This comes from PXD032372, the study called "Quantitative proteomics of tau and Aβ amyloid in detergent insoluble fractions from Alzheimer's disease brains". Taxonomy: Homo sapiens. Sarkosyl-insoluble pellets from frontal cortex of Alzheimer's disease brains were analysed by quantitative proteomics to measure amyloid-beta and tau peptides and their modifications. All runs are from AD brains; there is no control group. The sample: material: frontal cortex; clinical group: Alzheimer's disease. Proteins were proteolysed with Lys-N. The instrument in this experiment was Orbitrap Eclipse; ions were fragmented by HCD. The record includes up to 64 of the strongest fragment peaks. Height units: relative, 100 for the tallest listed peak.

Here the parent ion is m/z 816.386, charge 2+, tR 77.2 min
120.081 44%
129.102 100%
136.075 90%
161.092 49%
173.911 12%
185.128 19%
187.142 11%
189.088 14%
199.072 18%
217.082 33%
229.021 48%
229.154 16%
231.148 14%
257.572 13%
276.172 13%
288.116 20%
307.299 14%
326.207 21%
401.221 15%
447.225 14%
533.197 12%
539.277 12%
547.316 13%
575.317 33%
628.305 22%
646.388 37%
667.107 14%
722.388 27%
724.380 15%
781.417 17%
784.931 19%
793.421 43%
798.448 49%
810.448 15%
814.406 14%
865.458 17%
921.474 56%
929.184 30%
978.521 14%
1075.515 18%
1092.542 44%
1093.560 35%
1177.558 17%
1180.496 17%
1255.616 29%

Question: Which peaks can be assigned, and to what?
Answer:
m/z 161.092: y(2)
m/z 276.172: b(2)
m/z 575.317: b(5)
m/z 722.388: b(6)
m/z 793.421: b(7)
m/z 921.474: b(8)
m/z 978.521: b(9)
m/z 1092.542: b(10)
m/z 1255.616: b(11)
m/z 628.305: b(11) 2+
m/z 1075.515: b(10)-NH3
m/z 185.128: internal AL
m/z 189.088: internal SE-CO
m/z 199.072: internal SE-H2O
m/z 217.082: internal SE
m/z 288.116: internal SEA
m/z 447.225: internal FN[Deamidated]AL
m/z 120.081: Imm-F
m/z 136.075: Imm-Y

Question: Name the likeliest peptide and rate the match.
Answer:
  KFN[Deamidated]ALFAQGNYSEAA | high

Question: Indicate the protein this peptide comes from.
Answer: Clathrin heavy chain 1 (CLTC, Q00610), residues 367 to 381.

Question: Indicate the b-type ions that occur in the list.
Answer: b2, b5, b6, b7, b8, b9, b10 and b11.

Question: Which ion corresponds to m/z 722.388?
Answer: What appears at m/z 722.388 is b(6), namely the first 6 residues (KFNALF), charge 1+.

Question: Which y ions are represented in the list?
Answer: y2.